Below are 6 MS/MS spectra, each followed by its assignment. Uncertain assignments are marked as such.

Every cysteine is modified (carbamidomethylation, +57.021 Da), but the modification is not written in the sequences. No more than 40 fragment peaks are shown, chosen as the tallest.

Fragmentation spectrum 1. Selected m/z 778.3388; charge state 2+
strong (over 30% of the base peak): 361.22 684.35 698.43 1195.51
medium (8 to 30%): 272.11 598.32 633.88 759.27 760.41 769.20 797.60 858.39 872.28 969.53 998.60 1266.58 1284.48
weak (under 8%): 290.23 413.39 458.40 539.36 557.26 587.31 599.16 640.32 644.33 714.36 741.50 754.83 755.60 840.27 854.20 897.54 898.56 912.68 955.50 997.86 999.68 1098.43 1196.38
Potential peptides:
* CEAPEGDVPE(me)GEPR: 0.70
* CEAPEGDVPEGE(me)PR: 0.15
* something unlisted: 0.15
These differ only in where the modification sits.
Assigned peaks for the first candidate: y2+ or b2-H2O+ (272.11), b2+ (290.23), b3+ (361.22), b5+ (587.31), y11++ (598.32), y12++ (633.88), b6+ (644.33), y6+ (698.43), b7-H2O+ (741.50), b7+ (759.27), p-H2O++ (769.20), y7+ (797.60), b8-H2O+ (840.27), b8+ (858.39), y8+ (912.68), b9+ (955.50), y9+ (969.53), y11+ (1195.51), y11+ iso1 (1196.38), y12+ or b12-H2O+ (1266.58), b12+ (1284.48)

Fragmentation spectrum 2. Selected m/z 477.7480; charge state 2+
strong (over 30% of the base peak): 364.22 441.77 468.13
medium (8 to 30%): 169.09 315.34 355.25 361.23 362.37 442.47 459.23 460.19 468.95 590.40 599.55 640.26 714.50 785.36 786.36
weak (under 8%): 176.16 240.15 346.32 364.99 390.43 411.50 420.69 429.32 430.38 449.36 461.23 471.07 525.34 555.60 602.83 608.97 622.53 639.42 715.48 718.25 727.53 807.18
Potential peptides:
* APADGIN(deam)PAK: 0.90
* APADGINPAK at M+1: 0.05
A deamidated peptide is hard to tell from a heavier isotope of the unmodified one.
Assigned peaks for the first candidate: b2+ (169.09), b3+ (240.15), y3+ (315.34), b4+ (355.25), y4+ (430.38), y9++ (442.47), b6+ (525.34), b7+ (640.26)

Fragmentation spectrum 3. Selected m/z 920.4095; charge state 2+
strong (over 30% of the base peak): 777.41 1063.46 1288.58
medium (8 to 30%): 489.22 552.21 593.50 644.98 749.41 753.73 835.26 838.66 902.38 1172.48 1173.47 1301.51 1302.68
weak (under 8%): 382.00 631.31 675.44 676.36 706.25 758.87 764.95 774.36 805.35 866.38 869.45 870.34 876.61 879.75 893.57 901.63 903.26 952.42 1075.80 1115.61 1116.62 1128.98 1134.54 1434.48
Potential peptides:
* VAYW(diox)PGAPGCDDLCVK: 0.40
* something unlisted: 0.60
Assigned peaks: b4+ (552.21), b5-H2O+ (631.31), y12++ (644.98), b6+ (706.25), y6+ (749.41), y13++ (753.73), b7+ (777.41), y14++ (835.26), y9+ (1063.46), y10-H2O+ (1116.62), y10+ (1134.54), y11-H2O+ (1173.47), y12+ (1288.58), b13+ (1434.48)

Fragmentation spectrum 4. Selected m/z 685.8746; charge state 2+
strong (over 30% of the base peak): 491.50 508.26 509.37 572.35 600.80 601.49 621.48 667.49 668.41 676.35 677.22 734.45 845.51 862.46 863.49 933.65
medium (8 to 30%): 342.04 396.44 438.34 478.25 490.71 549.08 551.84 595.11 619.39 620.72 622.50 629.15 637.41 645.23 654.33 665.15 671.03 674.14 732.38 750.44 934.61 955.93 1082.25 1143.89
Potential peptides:
* GLGPLAQLIW(diox)DR: 0.85
* something unlisted: 0.15
Assigned peaks: b5+ (438.34), y3+ (508.26), y9++ (572.35), y10++ (600.80), b7-H2O+ (619.39), y4+ (621.48), y4+ iso1 (622.50), b7+ (637.41), p-H2O++ (677.22), y5+ (734.45), b8+ (750.44), y6+ (862.46), y7+ (933.65), y7+ iso1 (934.61)

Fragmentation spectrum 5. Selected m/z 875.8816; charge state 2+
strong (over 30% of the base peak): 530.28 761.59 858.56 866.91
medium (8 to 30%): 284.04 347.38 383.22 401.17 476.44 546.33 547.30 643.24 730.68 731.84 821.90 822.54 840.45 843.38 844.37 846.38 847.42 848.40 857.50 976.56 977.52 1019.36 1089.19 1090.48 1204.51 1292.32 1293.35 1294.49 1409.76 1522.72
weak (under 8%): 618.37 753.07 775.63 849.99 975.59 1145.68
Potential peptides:
* TQIDGM(ox)IEDNADQQ(deam)R: 0.50
* TQIDGM(ox)IEDNADQ(deam)QR: 0.45
These differ only in where the modification sits.
Assigned peaks for the first candidate: y4-NH3+ (530.28), y4+ (547.30), y5+ (618.37), y13++ (761.59), b7+ (775.63), y7+ (847.42), p-H2O++ (866.91), y8+ (976.56), y8+ iso1 (977.52), b9+ (1019.36), b11+ (1204.51), y11+ (1293.35)

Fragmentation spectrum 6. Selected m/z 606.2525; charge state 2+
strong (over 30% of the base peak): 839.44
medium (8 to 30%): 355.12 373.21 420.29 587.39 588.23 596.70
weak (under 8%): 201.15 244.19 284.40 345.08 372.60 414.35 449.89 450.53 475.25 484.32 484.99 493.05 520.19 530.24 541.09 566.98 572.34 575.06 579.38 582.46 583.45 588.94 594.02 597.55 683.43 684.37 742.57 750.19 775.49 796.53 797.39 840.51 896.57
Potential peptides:
* GDAQ(deam)PYEM(ox)AGR: 0.98
Assigned peaks: b3+ (244.19), b4-H2O+ (355.12), b4+ (373.21), y7++ (420.29), y8++ (484.99), y5+ (579.38), y7+ (839.44), y7+ iso1 (840.51)

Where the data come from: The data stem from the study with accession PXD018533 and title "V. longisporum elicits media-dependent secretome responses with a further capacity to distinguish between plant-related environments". The specimen is from Verticillium longisporum. Supernatant proteins precipitated with TCA/acetone, separated by 12% SDS-PAGE, lanes cut into ten slices, in-gel trypsin digestion; C18 PepMap nano-LC with LTQ Velos Pro MS/MS; Proteome Discoverer Sequest/Mascot search, spectral counting. Sample details: strain: Vl43; material: culture supernatant (exoproteome); medium: simulated xylem medium; time: 4 days in test medium after 4 days pre-culture. The protease here was trypsin. Fragmentation by CID; spectra measured on LTQ Orbitrap Velos. Expect fragment mass errors of up to 0.5 m/z.